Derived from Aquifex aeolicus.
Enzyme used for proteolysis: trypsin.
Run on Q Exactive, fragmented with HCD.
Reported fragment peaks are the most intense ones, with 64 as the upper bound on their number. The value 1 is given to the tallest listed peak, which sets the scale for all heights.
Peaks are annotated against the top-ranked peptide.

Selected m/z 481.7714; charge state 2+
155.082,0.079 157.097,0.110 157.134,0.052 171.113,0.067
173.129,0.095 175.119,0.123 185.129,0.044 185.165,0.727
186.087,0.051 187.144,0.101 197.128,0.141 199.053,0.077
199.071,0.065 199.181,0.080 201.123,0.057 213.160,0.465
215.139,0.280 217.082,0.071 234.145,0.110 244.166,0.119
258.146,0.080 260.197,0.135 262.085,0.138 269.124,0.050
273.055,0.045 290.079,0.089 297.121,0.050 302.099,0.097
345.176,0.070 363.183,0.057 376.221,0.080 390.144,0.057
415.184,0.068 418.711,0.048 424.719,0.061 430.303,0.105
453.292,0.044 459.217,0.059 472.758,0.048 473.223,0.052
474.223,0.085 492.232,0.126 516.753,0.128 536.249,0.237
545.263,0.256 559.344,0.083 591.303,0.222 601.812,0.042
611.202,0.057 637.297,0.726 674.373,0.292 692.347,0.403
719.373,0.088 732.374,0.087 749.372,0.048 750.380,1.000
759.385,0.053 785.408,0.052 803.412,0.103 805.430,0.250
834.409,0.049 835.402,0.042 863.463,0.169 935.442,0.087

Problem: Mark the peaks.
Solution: {"y4": 376.22, "y5": 536.25, "y6": 637.30, "y7": 750.38, "y8": 863.46, "b2": 213.16, "y7-H2O": 732.37, "a2": 185.17, "internal TC(+57.02)GA": 390.14}

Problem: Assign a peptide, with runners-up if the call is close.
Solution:
- VLITC(+57.02)GATK: 99%

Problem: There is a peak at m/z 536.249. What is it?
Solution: m/z 536.249, ion y5, the last 5 residues (CGATK), charge 1+.

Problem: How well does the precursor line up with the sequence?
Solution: Computed m/z 481.7706, giving +1.7 ppm error.

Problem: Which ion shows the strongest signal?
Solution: Ion: y7. m/z: 750.380. Corresponds to the last 7 residues (ITCGATK), charge 1+.